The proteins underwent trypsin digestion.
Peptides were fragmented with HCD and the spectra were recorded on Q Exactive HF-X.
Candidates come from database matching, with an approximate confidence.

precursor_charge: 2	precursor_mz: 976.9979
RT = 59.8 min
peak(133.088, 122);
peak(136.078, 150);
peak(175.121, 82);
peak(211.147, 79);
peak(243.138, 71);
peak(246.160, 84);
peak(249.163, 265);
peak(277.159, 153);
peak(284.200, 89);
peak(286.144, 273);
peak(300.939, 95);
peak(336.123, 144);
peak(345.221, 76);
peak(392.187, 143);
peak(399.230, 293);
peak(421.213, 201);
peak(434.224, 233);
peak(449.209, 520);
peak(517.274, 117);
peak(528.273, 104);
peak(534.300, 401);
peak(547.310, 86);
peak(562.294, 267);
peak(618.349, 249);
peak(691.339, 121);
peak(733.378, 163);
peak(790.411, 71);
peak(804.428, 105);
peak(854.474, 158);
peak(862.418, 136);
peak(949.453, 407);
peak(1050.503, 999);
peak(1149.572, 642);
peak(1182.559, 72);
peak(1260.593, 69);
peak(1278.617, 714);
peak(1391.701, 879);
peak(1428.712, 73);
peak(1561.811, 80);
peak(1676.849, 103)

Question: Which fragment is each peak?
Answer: 175.121 [y1] | 246.160 [y2] | 434.224 [y4] | 547.310 [y5] | 618.349 [y6] | 733.378 [y7] | 862.418 [y8] | 949.453 [y9] | 1050.503 [y10] | 1149.572 [y11] | 1278.617 [y12] | 1391.701 [y13] | 1561.811 [y15] | 1676.849 [y16] | 277.159 [b2] | 392.187 [b3] | 449.209 [b4] | 562.294 [b5] | 804.428 [b7] | 249.163 [a2] | 421.213 [a4] | 534.300 [a5] | 243.138 [internal LE] | 284.200 [internal GIL] | 286.144 [internal DGI] | 336.123 [internal YDG] | 399.230 [internal DGIL] | 136.078 [Imm-Y]

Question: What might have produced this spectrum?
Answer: IYDGILEVTSEDALGMAR - very high

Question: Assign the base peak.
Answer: m/z 1050.503, ion y10, the last 10 residues (TSEDALGMAR), charge 1+.